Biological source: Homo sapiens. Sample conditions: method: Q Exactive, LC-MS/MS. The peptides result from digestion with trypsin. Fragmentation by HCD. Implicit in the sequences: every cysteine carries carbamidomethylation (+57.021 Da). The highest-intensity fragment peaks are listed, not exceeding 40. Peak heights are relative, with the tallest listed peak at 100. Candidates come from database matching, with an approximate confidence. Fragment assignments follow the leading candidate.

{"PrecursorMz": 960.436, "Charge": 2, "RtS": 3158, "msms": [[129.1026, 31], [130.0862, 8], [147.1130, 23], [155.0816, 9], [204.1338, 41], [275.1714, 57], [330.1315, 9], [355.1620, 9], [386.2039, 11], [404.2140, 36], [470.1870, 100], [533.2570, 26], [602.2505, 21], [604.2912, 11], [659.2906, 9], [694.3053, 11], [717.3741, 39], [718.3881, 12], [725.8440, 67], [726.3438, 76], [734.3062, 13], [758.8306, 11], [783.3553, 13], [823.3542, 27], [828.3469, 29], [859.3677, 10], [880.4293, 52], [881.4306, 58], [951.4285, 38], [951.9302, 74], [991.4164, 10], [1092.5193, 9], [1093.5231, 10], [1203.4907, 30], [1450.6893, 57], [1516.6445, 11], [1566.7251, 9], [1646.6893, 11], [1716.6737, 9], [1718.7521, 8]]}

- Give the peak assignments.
  y(1) +K 147.1130, y(2) +G 204.1338, y(3) +A 275.1714, y(4) +E 404.2140, y(5) +E 533.2570, y(6) +A 604.2912, y(7) +L 717.3741, y(10) +YPD 1092.5193, y(13) +SRD 1450.6893, y(13)++ 725.8440, y(14)++ +N(+0.98) 783.3553, b(2) +PG 155.0816, b(4) +AE 355.1620, b(5) +N(+0.98) 470.1870, b(8) +SRD 828.3469, b(9) +Y 991.4164, b(11) +PD 1203.4907, b(11)++ 602.2505, b(13)++ +LA 694.3053, b(14) +E 1516.6445, b(14)++ 758.8306, b(15)++ +E 823.3542, y(1)-H2O 129.1026, y(1)-NH3 130.0862, y(4)-H2O 386.2039, prec-H2O++ 951.4285, prec-NH3++ 951.9302, internal AEE 330.1315, y(13)++ 13C 726.3438, y(10) 13C 1093.5231

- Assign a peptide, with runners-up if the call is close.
  PGAEN(+0.98)SRDYPDLAEEAGK
Estimated probability: 99%

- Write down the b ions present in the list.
  b2, b4, b5, b8, b9, b11, b13, b14 and b15.

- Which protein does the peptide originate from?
  Sterol carrier protein 2 (SCP2, P22307), residues 27 to 44.